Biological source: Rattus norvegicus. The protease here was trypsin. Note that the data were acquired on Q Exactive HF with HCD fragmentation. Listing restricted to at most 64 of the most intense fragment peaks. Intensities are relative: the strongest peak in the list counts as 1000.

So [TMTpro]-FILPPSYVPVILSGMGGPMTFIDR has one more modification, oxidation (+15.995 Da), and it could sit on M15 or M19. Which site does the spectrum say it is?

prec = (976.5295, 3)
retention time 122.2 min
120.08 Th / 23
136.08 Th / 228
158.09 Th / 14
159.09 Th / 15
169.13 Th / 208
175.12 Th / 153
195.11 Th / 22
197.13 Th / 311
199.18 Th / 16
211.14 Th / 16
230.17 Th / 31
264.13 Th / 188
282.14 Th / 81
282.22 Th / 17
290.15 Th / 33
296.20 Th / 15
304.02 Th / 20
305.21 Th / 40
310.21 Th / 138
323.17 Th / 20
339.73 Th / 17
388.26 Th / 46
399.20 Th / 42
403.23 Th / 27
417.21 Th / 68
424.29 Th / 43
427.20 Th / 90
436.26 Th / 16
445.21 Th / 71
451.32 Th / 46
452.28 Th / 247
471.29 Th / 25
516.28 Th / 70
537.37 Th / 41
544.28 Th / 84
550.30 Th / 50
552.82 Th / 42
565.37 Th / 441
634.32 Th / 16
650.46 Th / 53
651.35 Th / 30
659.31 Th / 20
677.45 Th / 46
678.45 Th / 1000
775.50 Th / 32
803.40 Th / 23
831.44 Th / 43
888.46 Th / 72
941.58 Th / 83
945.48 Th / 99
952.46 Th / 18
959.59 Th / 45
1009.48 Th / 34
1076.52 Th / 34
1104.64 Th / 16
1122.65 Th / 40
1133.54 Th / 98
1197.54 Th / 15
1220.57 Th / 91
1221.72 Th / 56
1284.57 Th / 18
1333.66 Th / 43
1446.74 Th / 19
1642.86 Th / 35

y8 at 952.46 and y9 at 1009.48 can be explained by M19 but not by M15. The site is M19, that is, [TMTpro]-FILPPSYVPVILSGMGGPM[Oxidation]TFIDR.

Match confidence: very high
Peak annotations: 120.08 -> imm(F); 136.08 -> imm(Y); 158.09 -> y1-NH3; 169.13 -> int(VP-CO); 175.12 -> y1; 195.11 -> int(PP); 197.13 -> int(VP); 211.14 -> int(LP); 264.13 -> int(PPS-H2O); 282.14 -> int(PPS); 290.15 -> y2; 296.20 -> int(VPV); 305.21 -> intact tag; 310.21 -> int(PVI); 403.23 -> y3; 424.29 -> a1; 445.21 -> int(PPSY); 452.28 -> b1; 537.37 -> a2; 544.28 -> int(PPSYV); 550.30 -> y4; 565.37 -> b2; 634.32 -> y5-NH3; 650.46 -> a3; 651.35 -> y5; 678.45 -> b3; 775.50 -> b4; 831.44 -> y7-CH4SO; 888.46 -> y8-CH4SO; 941.58 -> b6-H2O; 945.48 -> y9-CH4SO; 952.46 -> y8; 959.59 -> b6; 1009.48 -> y9; 1076.52 -> y10-CH4SO; 1104.64 -> b7-H2O; 1122.65 -> b7; 1133.54 -> y11-CH4SO; 1197.54 -> y11; 1220.57 -> y12-CH4SO; 1221.72 -> b8; 1284.57 -> y12; 1333.66 -> y13-CH4SO; 1446.74 -> y14-CH4SO; 1642.86 -> y16-CH4SO